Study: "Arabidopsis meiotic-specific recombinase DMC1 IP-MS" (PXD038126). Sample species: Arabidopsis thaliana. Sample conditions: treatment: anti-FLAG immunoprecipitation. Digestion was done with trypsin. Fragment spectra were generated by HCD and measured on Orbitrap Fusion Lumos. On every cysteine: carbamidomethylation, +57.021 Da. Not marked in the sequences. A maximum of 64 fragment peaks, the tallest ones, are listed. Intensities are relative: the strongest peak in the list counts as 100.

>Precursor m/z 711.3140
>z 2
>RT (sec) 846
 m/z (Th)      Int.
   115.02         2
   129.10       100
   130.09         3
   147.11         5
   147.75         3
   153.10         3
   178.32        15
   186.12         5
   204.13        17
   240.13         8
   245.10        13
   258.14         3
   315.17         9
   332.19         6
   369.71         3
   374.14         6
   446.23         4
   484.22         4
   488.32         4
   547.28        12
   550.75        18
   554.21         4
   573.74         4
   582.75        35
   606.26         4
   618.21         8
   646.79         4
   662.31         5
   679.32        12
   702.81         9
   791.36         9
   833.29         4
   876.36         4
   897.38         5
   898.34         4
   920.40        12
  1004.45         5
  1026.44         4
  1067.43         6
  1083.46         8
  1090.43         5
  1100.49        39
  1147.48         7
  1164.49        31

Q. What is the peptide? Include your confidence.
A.
1. (+42.01)-SKPM(+15.99)EEDTNQGK (0.99)

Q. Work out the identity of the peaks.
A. 129.10 -> y1-H2O | 130.09 -> y1-NH3 | 147.11 -> y1 | 186.12 -> y2-H2O | 204.13 -> y2 | 240.13 -> b2-H2O | 245.10 -> internal PM(+15.99) | 258.14 -> b2 | 315.17 -> y3-NH3 | 332.19 -> y3 | 374.14 -> internal PM(+15.99)E | 446.23 -> y4 | 484.22 -> b4-H2O | 547.28 -> y5 | 550.75 -> y10-CH4SO++ | 573.74 -> y10-H2O++ | 582.75 -> y10++ | 618.21 -> internal PM(+15.99)EED | 646.79 -> y11++ | 662.31 -> y6 | 679.32 -> parent-CH4SO++ | 702.81 -> parent-NH3++ | 791.36 -> y7 | 920.40 -> y8 | 1026.44 -> b9-CH4SO | 1067.43 -> y9 | 1090.43 -> b9 | 1100.49 -> y10-CH4SO | 1164.49 -> y10

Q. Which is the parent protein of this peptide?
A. Small nuclear ribonucleoprotein Sm D2 (F26K9.270, Q94B79), residues 2 to 13; the same sequence is also encoded elsewhere (other genes: 1).

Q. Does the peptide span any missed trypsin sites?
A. There are none.